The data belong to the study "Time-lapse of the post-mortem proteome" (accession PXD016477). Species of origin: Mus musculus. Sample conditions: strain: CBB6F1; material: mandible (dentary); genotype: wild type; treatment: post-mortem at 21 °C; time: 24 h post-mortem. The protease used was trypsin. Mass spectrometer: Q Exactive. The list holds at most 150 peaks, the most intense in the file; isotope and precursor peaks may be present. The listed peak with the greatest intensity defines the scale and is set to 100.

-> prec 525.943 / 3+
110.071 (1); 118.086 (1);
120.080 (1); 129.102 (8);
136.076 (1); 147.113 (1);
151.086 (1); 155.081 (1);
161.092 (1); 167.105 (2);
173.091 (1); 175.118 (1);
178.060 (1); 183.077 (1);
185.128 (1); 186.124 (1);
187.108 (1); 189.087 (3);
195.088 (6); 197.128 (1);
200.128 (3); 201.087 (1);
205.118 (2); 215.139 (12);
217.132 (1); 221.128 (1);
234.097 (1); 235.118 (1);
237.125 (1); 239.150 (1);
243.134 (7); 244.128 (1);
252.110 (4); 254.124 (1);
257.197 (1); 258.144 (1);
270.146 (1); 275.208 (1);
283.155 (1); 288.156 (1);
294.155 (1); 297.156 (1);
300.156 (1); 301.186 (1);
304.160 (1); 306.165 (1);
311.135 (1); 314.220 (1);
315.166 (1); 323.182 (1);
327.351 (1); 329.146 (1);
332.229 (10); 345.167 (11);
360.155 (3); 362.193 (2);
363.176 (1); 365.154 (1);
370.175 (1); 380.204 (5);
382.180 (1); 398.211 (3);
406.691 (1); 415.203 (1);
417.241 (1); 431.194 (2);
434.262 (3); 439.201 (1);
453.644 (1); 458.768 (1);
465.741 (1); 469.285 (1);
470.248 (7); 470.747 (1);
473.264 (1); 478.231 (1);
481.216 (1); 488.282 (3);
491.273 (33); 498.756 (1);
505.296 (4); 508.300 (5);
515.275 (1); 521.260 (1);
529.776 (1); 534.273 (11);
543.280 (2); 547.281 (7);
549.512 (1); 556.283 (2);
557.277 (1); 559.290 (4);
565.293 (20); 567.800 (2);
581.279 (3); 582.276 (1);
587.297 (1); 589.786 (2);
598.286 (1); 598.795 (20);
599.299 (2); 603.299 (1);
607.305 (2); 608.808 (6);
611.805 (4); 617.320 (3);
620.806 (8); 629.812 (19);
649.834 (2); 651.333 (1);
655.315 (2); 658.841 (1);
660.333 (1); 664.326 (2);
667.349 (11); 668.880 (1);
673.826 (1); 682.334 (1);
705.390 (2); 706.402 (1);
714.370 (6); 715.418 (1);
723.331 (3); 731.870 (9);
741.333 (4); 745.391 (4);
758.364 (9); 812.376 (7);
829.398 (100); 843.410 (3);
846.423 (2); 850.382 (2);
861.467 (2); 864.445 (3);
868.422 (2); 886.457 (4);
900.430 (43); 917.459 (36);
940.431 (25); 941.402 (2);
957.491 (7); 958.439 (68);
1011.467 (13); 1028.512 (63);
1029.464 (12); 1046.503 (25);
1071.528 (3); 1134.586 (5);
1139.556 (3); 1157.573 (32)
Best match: IEAQNRPFDAKTSV
Assignment confidence: high
Modifications: none; Elemental formula: C68H110N20O23; Calculated monoisotopic mass: 1574.8053 Da; Cleavages seen: 10 of 13; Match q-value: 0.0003; From protein: Myosin-2 (Myh2, G3UW82); Location: 25-38; Species: Mus musculus; Measured neutral mass: 1574.807 Da; Specificity: one end was not made by the enzyme; Order not shown by the fragments: A3-Q4, P7-D9
Peaks accounted for:
- y1, 118.086
- immonium F, 120.080
- y2-H2O, 187.108
- y2, 205.118
- a2, 215.139
- b2, 243.134
- y3-H2O, 288.156
- y3, 306.165
- y4-NH3, 417.241
- y4, 434.262
- y5, 505.296
- b5, 556.283
- y10-NH3 2+, 559.290
- y10 2+, 567.800
- y6-NH3, 603.299
- y12-NH3 2+, 658.841
- y12 2+, 667.349
- y13 2+, 731.870
- y8-H2O, 846.423
- y8, 864.445
- b9, 1071.528
- y10, 1134.586